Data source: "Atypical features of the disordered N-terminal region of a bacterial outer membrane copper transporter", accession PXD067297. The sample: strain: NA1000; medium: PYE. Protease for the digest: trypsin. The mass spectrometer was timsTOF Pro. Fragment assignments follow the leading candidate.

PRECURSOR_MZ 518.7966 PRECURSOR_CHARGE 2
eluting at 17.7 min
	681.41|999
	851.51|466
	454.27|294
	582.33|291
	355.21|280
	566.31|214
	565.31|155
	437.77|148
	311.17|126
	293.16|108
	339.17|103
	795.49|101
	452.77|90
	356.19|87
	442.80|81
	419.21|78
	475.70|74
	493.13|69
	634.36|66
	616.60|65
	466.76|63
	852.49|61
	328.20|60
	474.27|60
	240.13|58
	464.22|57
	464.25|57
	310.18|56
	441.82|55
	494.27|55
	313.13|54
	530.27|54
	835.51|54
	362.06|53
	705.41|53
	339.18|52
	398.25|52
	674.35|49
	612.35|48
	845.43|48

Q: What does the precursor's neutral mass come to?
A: Applying (m/z − 1.00728) × 2 yields 1035.579 Da.

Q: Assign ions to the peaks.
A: 681.41 y_6; 851.51 y_8; 454.27 y_4; 582.33 y_5; 355.21 y_3; 565.31 b_6-H2O; 339.17 b_4-NH3; 356.19 b_4; 328.20 a_4

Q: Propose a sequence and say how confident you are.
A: ANGIVQVHAK
Estimated confidence: 0.99
Could also be: n/a